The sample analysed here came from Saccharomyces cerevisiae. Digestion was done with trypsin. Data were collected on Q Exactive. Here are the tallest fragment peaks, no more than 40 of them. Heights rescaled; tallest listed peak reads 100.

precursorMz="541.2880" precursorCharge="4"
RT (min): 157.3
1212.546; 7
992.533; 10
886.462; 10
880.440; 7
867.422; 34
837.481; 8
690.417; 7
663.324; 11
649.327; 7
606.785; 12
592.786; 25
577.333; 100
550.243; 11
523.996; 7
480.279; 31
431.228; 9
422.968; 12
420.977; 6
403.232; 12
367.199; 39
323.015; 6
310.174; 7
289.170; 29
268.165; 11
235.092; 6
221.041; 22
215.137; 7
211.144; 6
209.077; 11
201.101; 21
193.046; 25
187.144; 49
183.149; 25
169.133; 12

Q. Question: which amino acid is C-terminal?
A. It is lysine (K).

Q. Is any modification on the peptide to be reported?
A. Yes, the peptide has methylthio (MMTS) blocking on C2.

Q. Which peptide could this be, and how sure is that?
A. AC[Methylthio]LSYLAHHGIIFLPLGYK [confident, 99%]

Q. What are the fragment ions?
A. 183.149 -> int LP-CO; 193.046 -> a2; 211.144 -> int LP; 221.041 -> b2; 268.165 -> int PLG; 289.170 -> y5++; 310.174 -> y2; 367.199 -> y3; 431.228 -> int PLGY; 480.279 -> y4; 550.243 -> b10++; 577.333 -> y5; 606.785 -> b11++; 663.324 -> b12++; 690.417 -> y6; 837.481 -> y7; 1212.546 -> b11

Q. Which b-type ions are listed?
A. b2, b10, b11 and b12.